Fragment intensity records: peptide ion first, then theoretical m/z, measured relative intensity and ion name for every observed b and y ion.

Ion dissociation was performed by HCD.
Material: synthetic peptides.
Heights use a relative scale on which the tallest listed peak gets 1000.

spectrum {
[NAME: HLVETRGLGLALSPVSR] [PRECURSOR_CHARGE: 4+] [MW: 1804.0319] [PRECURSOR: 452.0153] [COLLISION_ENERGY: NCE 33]
Peak m/z, Int., Annotation
175.119, 130, y1
229.640, 470, y4 2+
251.150, 470, b2
262.151, 180, y2
273.156, 80, y5 2+
350.219, 50, b3
361.219, 330, y3
453.761, 30, b8 2+
458.272, 1000, y4
479.261, 20, b4
482.272, 390, b9 2+
538.814, 580, b10 2+
545.304, 450, y5
574.333, 730, b11 2+
630.875, 60, b12 2+
658.388, 80, y6
729.425, 10, y7
899.531, 20, y9
963.537, 90, b9
1076.621, 50, b10
1147.658, 110, b11
}

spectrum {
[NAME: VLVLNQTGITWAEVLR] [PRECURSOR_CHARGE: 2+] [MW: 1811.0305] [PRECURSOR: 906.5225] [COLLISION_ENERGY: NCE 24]
Peak m/z, Int., Annotation
175.119, 140, y1
213.160, 460, b2
288.203, 240, y2
312.228, 660, b3
387.271, 220, y3
425.312, 220, b4
516.314, 220, y4
539.355, 150, b5
587.351, 330, y5
637.349, 50, y11 2+
667.414, 220, b6
694.370, 100, y12 2+
750.912, 260, y13 2+
768.461, 170, b7
773.430, 400, y6
800.446, 330, y14 2+
825.483, 90, b8
874.478, 960, y7
938.567, 190, b9
987.562, 170, y8
1039.615, 70, b10
1044.584, 1000, y9
1145.631, 850, y10
1273.690, 390, y11
1296.731, 40, b12
1387.733, 480, y12
1425.774, 30, b13
1500.817, 170, y13
}

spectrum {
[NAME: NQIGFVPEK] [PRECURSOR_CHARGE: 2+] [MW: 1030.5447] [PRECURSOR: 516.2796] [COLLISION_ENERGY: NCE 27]
Peak m/z, Int., Annotation
147.113, 50, y1
243.109, 900, b2
276.155, 20, y2
356.193, 230, b3
373.208, 790, y3
395.229, 10, y7 2+
413.214, 20, b4
459.258, 20, y8 2+
472.277, 130, y4
560.283, 20, b5
619.345, 70, y5
659.351, 30, b6
676.366, 1000, y6
789.451, 800, y7
}

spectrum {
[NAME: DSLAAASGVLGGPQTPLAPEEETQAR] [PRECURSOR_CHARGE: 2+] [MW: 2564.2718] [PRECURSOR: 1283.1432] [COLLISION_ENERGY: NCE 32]
Peak m/z, Int., Annotation
175.119, 90, y1
203.066, 10, b2
246.156, 80, y2
316.150, 90, b3
374.215, 60, y3
387.187, 140, b4
458.225, 170, b5
475.262, 140, y4
529.262, 170, b6
604.305, 100, y5
616.294, 70, b7
673.315, 140, b8
733.348, 100, y6
772.384, 210, b9
783.892, 20, y14 2+
812.402, 10, y15 2+
862.390, 20, y7
885.468, 60, b10
897.455, 20, y17 2+
959.443, 1000, y8
999.511, 40, b12
1030.480, 280, y9
1143.564, 30, y10
1224.622, 20, b14
1240.617, 700, y11
1325.670, 30, b15
1341.664, 120, y12
1469.723, 10, y13
1566.776, 230, y14
1606.844, 20, b18
1623.797, 170, y15
1680.819, 320, y16
1793.903, 170, y17
1892.971, 10, y18
1949.993, 30, y19
}

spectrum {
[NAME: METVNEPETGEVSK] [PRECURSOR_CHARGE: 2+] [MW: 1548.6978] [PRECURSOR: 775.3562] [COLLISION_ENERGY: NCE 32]
Peak m/z, Int., Annotation
147.113, 30, y1
234.145, 110, y2
261.090, 360, b2
333.213, 70, y3
362.138, 300, b3
423.714, 40, y8 2+
461.206, 10, b4
462.256, 30, y4
519.277, 110, y5
575.249, 20, b5
620.325, 160, y6
704.292, 50, b6
749.368, 40, y7
846.420, 1000, y8
975.463, 140, y9
1089.506, 450, y10
1188.574, 120, y11
1289.622, 130, y12
1418.665, 10, y13
}

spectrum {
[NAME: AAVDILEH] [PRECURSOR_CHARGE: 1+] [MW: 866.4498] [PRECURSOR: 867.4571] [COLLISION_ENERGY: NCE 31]
Peak m/z, Int., Annotation
143.081, 150, b2
156.077, 910, y1
242.150, 100, b3
285.119, 470, y2
357.177, 1000, b4
398.203, 580, y3
470.261, 620, b5
511.287, 180, y4
583.345, 200, b6
626.314, 130, y5
712.388, 90, b7
725.383, 50, y6
}